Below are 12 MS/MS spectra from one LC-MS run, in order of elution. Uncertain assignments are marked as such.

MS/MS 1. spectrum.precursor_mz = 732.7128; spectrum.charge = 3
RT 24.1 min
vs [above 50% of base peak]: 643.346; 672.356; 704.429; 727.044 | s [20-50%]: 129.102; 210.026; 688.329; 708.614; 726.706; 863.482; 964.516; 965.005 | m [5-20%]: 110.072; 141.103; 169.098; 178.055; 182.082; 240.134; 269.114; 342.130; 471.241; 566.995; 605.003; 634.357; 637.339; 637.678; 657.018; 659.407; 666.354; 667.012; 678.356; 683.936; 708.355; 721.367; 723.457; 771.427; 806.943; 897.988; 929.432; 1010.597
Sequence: RKQEEEEIKRSKALSDSY
Confidence: 90%
Marked peaks: 182.08 -> y1+ | 269.11 -> y2+ | 634.36 -> y11++ | 726.71 -> precursor-H2O+++ | 727.04 -> precursor-NH3+++ | 771.43 -> b12++ | 806.94 -> b13++ | 863.48 -> b14++ | 897.99 -> b15-H2O++ | 929.43 -> b7+ | 964.52 -> b16++

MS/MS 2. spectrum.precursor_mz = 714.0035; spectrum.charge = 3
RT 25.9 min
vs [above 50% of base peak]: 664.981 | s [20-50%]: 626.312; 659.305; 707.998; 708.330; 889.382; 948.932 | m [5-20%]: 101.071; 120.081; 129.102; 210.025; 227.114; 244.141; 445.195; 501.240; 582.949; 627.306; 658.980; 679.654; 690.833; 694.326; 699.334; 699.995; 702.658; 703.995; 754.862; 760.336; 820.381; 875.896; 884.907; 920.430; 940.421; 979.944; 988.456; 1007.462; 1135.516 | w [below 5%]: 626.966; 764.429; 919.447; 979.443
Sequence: SRQEMQEVQSSRSGRGGNF
Confidence: 90%
Marked peaks: 101.07 -> imm(Q) | 120.08 -> imm(F) | 227.11 -> b2-NH3+ | 244.14 -> b2+ | 445.20 -> b7++ | 501.24 -> b4+ | 626.31 -> y12++ | 690.83 -> y13++ | 694.33 -> y7+ | 708.00 -> precursor-H2O+++ | 708.33 -> precursor-NH3+++ | 754.86 -> y14++ | 760.34 -> b6+ | 820.38 -> y15++ | 875.90 -> y16-H2O++ | 884.91 -> y16++ | 889.38 -> b7+ | 919.45 -> y9-H2O+ | 920.43 -> y9-NH3+ | 940.42 -> y17-NH3++ | 948.93 -> y17++ | 979.44 -> b18-NH3++ | 979.94 -> b18-NH3++ iso1 | 988.46 -> b8+ | 1007.46 -> y10-NH3+ | 1135.52 -> y11-NH3+

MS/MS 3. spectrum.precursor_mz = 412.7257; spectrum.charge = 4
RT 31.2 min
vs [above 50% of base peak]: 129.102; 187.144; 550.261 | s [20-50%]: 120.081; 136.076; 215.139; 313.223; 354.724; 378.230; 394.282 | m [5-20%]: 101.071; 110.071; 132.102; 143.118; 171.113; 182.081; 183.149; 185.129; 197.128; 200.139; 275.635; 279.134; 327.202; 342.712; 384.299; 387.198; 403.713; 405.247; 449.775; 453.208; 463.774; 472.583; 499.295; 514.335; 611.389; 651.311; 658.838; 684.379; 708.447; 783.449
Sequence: TLVKDRNVATPRDY
Confidence: 90%
Marked peaks: 136.08 -> imm(Y) | 182.08 -> y1+ | 187.14 -> a2+ | 197.13 -> b2-H2O+ | 215.14 -> b2+ | 275.64 -> y4++ | 453.21 -> y3+ | 463.77 -> b8++ | 499.30 -> b9++ | 550.26 -> y4+ | 651.31 -> y5+ | 658.84 -> y11-H2O++

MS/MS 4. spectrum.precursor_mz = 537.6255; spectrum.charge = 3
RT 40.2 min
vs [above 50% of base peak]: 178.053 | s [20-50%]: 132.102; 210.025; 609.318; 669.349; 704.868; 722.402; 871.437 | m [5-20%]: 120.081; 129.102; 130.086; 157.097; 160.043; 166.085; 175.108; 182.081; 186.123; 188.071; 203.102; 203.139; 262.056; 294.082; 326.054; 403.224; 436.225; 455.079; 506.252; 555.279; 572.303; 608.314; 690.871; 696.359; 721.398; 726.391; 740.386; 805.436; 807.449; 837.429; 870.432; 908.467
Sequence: KTDNLPNQARAQAAL
Confidence: 90%
Marked peaks: 132.10 -> y1+ | 203.14 -> y2+ | 555.28 -> b5-NH3+ | 572.30 -> b5+ | 696.36 -> b13-NH3++ | 704.87 -> b13++ | 740.39 -> b14++

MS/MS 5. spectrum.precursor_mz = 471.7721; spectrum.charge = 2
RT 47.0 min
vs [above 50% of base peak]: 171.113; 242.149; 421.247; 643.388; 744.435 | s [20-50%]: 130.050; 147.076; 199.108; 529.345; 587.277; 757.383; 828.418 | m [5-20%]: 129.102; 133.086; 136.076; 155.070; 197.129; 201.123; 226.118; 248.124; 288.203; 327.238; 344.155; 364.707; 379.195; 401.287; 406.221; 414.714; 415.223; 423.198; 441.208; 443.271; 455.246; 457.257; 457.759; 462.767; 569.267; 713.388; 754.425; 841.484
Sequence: TPTNQIRL
Confidence: 99%
Marked peaks: 171.11 -> a2+ | 199.11 -> b2+ | 242.15 -> int. QI | 288.20 -> y2+ | 344.16 -> int. TNQ | 401.29 -> y3+ | 406.22 -> b7++ | 421.25 -> y7++ | 441.21 -> int. PTNQ | 462.77 -> precursor-H2O++ | 529.35 -> y4+ | 643.39 -> y5+ | 744.44 -> y6+ | 841.48 -> y7+

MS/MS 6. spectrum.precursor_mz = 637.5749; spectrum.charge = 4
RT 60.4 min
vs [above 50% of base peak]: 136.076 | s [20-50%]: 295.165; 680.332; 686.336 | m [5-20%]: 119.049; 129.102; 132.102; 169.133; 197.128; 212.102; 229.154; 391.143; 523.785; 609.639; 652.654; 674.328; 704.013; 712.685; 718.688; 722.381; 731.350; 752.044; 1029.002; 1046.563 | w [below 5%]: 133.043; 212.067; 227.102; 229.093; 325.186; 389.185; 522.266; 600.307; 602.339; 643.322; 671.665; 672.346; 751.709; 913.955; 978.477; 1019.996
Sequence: VRTDMAGPKATKSPEEGAETPVYL
Confidence: 90%
Marked peaks: 132.10 -> y1+ | 136.08 -> imm(Y) | 169.13 -> int. PV-CO | 197.13 -> int. PV | 227.10 -> int. PE | 295.17 -> y2+ | 609.64 -> b18+++ | 652.65 -> b19+++ | 674.33 -> b6+ | 686.34 -> b20+++ | 718.69 -> b21+++ | 731.35 -> b7+ | 751.71 -> b22+++ | 752.04 -> b22+++ iso1 | 913.96 -> b18++ | 978.48 -> y9+ | 1020.00 -> b20-H2O++ | 1029.00 -> b20++

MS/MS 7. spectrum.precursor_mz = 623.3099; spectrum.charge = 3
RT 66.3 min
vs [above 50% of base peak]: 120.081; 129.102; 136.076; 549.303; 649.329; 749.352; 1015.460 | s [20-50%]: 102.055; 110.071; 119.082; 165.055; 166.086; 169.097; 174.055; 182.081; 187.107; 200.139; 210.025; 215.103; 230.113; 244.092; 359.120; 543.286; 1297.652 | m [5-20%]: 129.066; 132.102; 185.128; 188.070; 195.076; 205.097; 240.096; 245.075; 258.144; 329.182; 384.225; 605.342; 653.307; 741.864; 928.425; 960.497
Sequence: VDENLPDGTHLQPGTKF
Confidence: 90%
Marked peaks: 102.06 -> imm(E) | 110.07 -> imm(H) | 120.08 -> imm(F) | 166.09 -> y1+ | 187.11 -> a2+ | 215.10 -> b2+ | 359.12 -> int. DEN | 384.23 -> int. PGTK | 543.29 -> y10++ | 549.30 -> y5+ | 649.33 -> y12++ | 1297.65 -> y12+

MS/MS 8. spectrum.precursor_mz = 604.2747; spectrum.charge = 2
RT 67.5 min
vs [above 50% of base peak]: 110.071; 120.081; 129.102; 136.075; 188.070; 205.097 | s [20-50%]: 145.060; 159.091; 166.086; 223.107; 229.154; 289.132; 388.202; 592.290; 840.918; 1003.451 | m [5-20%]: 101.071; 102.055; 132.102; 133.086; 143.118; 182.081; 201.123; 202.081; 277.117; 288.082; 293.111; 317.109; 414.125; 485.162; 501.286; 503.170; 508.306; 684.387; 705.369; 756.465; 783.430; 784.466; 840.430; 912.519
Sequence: SGGDDAIC[+57.0215]KVW
Confidence: 99%
Marked peaks: 145.06 -> b2+ | 159.09 -> imm(W) | 202.08 -> b3+ | 205.10 -> y1+ | 288.08 -> int. GDD | 317.11 -> b4+ | 388.20 -> int. C[+57.0215]KV | 414.13 -> b5-H2O+ | 485.16 -> b6-H2O+ | 501.29 -> int. IC[+57.0215]KV | 503.17 -> b6+ | 592.29 -> y4+ | 705.37 -> y5+ | 1003.45 -> b10+

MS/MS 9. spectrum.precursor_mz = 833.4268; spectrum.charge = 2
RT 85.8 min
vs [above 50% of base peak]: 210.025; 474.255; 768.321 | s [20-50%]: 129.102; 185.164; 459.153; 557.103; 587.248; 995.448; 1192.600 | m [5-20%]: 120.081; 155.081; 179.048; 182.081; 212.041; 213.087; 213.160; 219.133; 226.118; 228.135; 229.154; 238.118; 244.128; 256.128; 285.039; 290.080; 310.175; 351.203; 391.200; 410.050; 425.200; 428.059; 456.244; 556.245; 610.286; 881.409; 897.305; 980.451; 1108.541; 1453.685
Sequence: VIGSFVDKSMQPGTSL
Confidence: 60%
Marked peaks: 120.08 -> imm(F) | 185.16 -> a2+ | 213.16 -> b2+ | 219.13 -> y2+ | 238.12 -> int. PGT-H2O | 256.13 -> int. PGT | 391.20 -> int. GSFV | 456.24 -> y5-H2O+ | 474.26 -> y5+ | 1192.60 -> b11+ | 1453.69 -> y14+

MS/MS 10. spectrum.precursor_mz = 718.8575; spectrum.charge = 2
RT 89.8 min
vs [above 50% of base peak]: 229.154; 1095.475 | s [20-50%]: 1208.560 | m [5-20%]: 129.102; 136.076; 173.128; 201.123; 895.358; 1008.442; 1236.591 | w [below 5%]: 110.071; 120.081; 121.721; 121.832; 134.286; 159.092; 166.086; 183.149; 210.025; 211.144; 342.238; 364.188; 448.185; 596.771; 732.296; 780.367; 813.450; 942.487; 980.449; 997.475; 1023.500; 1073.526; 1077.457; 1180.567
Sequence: SIYMERAEDLPL
Confidence: 99%
Marked peaks: 136.08 -> imm(Y) | 173.13 -> a2+ | 201.12 -> b2+ | 211.14 -> y2-H2O+ | 229.15 -> y2+ | 342.24 -> y3+ | 364.19 -> b3+ | 780.37 -> b6+ | 813.45 -> y7+ | 942.49 -> y8+ | 980.45 -> b8+ | 1073.53 -> y9+ | 1077.46 -> b9-H2O+ | 1095.48 -> b9+ | 1180.57 -> a10+ | 1208.56 -> b10+ | 1236.59 -> y10+

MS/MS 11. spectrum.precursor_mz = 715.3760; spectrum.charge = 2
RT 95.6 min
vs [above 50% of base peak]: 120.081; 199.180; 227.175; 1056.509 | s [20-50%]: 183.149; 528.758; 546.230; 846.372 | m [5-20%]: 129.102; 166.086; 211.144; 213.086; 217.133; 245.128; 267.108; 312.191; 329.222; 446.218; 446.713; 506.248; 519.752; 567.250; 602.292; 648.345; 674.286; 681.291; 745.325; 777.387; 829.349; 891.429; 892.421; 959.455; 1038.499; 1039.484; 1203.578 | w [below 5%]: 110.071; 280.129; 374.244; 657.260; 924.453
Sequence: LLFPLTAQHENF
Confidence: 99%
Marked peaks: 110.07 -> imm(H) | 120.08 -> imm(F) | 166.09 -> y1+ | 183.15 -> int. PL-CO | 199.18 -> a2+ | 211.14 -> int. PL | 217.13 -> int. FP-CO | 227.18 -> b2+ | 245.13 -> int. FP | 267.11 -> int. HE | 280.13 -> y2+ | 312.19 -> int. PLT | 374.24 -> b3+ | 519.75 -> y9-H2O++ | 528.76 -> y9++ | 546.23 -> y4+ | 602.29 -> y10++ | 648.35 -> int. PLTAQH | 657.26 -> y5-NH3+ | 674.29 -> y5+ | 745.33 -> y6+ | 829.35 -> y7-NH3+ | 846.37 -> y7+ | 959.46 -> y8+ | 1038.50 -> y9-H2O+ | 1039.48 -> y9-NH3+ | 1056.51 -> y9+ | 1203.58 -> y10+

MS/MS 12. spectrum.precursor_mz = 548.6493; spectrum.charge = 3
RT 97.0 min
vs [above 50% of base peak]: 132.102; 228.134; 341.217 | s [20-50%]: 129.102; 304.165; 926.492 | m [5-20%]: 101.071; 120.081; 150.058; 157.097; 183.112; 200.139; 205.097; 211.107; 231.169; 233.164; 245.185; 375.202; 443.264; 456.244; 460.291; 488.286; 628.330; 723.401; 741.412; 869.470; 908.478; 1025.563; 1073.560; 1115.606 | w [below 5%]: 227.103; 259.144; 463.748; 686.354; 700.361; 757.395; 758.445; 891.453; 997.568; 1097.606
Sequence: INLFPETKATIQGVL
Confidence: 90%
Marked peaks: 101.07 -> imm(Q) | 120.08 -> imm(F) | 129.10 -> int. GV-CO | 132.10 -> y1+ | 157.10 -> int. GV | 200.14 -> a2+ | 211.11 -> b2-NH3+ | 227.10 -> int. PE | 228.13 -> b2+ | 231.17 -> y2+ | 341.22 -> b3+ | 375.20 -> int. NLF | 456.24 -> int. PETK | 460.29 -> a4+ | 463.75 -> b8-NH3++ | 488.29 -> b4+ | 628.33 -> int. PETKAT | 926.49 -> b8-NH3+ | 1115.61 -> b10+

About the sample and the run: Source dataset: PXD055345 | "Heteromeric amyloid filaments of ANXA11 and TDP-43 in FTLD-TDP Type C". Organism(s): Homo sapiens. Recorded for this sample: material: prefrontal cortex, sarkosyl-insoluble filament extract; clinical group: FTLD-TDP type C; extract: sarkosyl-insoluble, chymotrypsin digest; fraction: 2. The peptides result from digestion with chymotrypsin. For these measurements the instrument was Q Exactive Plus and fragmentation was done by HCD.